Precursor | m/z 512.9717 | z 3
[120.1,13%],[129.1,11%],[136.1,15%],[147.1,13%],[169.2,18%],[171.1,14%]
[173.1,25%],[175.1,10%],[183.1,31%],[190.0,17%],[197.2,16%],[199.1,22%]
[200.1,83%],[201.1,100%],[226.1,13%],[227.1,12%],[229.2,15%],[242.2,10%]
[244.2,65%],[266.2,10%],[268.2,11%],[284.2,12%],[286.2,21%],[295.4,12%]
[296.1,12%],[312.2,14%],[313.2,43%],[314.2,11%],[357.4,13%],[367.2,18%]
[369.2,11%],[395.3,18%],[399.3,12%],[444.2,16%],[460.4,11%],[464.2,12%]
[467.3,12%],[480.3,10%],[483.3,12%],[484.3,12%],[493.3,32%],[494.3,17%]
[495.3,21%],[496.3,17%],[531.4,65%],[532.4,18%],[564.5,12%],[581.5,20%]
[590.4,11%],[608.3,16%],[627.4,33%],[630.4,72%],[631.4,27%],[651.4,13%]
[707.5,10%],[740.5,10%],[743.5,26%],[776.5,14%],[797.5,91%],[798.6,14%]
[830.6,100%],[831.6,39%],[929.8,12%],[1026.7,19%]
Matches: {"AQLPTPVSLVSSLPK": "99%"}
PTMs: none
Species: Toxoplasma gondii
Order not shown by the fragments: A1-Q2
Peak labels: {"y1-H2O": 129.1, "y1": 147.1, "b2-NH3": 183.1, "b2": 200.1, "y2": 244.2, "y5++": 266.2, "b3": 313.2, "y3": 357.4, "y4": 444.2, "a5": 483.3, "b5-H2O": 493.3, "y5": 531.4, "y5 M+1": 532.4, "y11++": 564.5, "b6-H2O": 590.4, "b6": 608.3, "y6": 630.4, "y6 M+1": 631.4, "b7": 707.5, "y7": 743.5, "b8-H2O": 776.5, "y8": 830.6, "y8 M+1": 831.6, "y9": 929.8, "y10": 1026.7}

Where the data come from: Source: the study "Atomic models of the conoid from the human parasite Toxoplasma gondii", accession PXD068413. Sample source (organism): Toxoplasma gondii. Proteins were subjected to digestion with trypsin. Acquisition was done on Orbitrap Eclipse. Fragments were measured at unit resolution, so match them within 0.5 m/z.